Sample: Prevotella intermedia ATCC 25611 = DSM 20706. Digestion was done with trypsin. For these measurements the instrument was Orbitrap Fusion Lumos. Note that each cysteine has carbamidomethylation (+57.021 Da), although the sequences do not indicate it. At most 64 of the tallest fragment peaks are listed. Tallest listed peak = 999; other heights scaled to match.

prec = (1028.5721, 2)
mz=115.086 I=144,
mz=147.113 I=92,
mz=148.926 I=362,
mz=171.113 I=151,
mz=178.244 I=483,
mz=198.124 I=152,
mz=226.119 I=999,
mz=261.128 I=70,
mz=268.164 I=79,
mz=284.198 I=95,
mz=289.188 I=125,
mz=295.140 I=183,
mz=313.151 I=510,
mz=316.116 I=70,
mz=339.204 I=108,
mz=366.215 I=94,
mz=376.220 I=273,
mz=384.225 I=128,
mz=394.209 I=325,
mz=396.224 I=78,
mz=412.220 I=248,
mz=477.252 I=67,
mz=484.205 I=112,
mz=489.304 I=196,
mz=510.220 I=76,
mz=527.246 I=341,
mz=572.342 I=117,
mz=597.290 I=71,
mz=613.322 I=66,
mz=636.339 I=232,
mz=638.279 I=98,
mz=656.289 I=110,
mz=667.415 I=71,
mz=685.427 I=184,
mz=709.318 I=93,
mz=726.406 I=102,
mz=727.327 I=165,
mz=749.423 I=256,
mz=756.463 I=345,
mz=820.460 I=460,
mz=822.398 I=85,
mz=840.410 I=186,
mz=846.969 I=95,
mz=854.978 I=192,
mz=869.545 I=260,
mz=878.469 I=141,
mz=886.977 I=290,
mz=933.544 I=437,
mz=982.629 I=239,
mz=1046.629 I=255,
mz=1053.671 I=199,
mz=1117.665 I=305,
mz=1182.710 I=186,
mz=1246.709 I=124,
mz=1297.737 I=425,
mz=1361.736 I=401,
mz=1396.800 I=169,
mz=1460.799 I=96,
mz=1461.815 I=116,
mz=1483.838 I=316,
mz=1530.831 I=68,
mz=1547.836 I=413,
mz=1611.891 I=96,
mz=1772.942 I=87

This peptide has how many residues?
The peptide has 20 residues.

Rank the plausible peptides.
IGLPQSVDEAILALMLSSAK (99%)

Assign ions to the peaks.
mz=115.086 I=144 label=?,
mz=147.113 I=92 label=y1,
mz=148.926 I=362 label=?,
mz=171.113 I=151 label=b2,
mz=178.244 I=483 label=?,
mz=198.124 I=152 label=?,
mz=226.119 I=999 label=?,
mz=261.128 I=70 label=?,
mz=268.164 I=79 label=internal GLP,
mz=284.198 I=95 label=b3,
mz=289.188 I=125 label=?,
mz=295.140 I=183 label=internal PQS-18,
mz=313.151 I=510 label=internal PQS,
mz=316.116 I=70 label=internal DEA,
mz=339.204 I=108 label=internal LPQ,
mz=366.215 I=94 label=?,
mz=376.220 I=273 label=?,
mz=384.225 I=128 label=?,
mz=394.209 I=325 label=?,
mz=396.224 I=78 label=internal GLPQ,
mz=412.220 I=248 label=internal PQSV,
mz=477.252 I=67 label=?,
mz=484.205 I=112 label=?,
mz=489.304 I=196 label=?,
mz=510.220 I=76 label=?,
mz=527.246 I=341 label=internal PQSVD,
mz=572.342 I=117 label=?,
mz=597.290 I=71 label=?,
mz=613.322 I=66 label=?,
mz=636.339 I=232 label=y6,
mz=638.279 I=98 label=?,
mz=656.289 I=110 label=internal PQSVDE,
mz=667.415 I=71 label=?,
mz=685.427 I=184 label=?,
mz=709.318 I=93 label=?,
mz=726.406 I=102 label=?,
mz=727.327 I=165 label=?,
mz=749.423 I=256 label=y7,
mz=756.463 I=345 label=?,
mz=820.460 I=460 label=y8,
mz=822.398 I=85 label=?,
mz=840.410 I=186 label=?,
mz=846.969 I=95 label=?,
mz=854.978 I=192 label=?,
mz=869.545 I=260 label=?,
mz=878.469 I=141 label=y17-17(2+),
mz=886.977 I=290 label=y17(2+),
mz=933.544 I=437 label=y9,
mz=982.629 I=239 label=?,
mz=1046.629 I=255 label=y10,
mz=1053.671 I=199 label=?,
mz=1117.665 I=305 label=y11,
mz=1182.710 I=186 label=?,
mz=1246.709 I=124 label=y12,
mz=1297.737 I=425 label=?,
mz=1361.736 I=401 label=y13,
mz=1396.800 I=169 label=?,
mz=1460.799 I=96 label=y14,
mz=1461.815 I=116 label=y14+i,
mz=1483.838 I=316 label=?,
mz=1530.831 I=68 label=?,
mz=1547.836 I=413 label=y15,
mz=1611.891 I=96 label=?,
mz=1772.942 I=87 label=y17

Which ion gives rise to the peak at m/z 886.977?
m/z 886.977 is labelled y17(2+), which refers to the last 17 residues (PQSVDEAILALMLSSAK), charge 2+.

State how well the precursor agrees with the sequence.
The error is +0.5 ppm, given a calculated m/z of 1028.5716.

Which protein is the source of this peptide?
Serine protease (CTM58_10315, A0A2M8TQB5), residues 215 to 234.

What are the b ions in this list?
b2 and b3.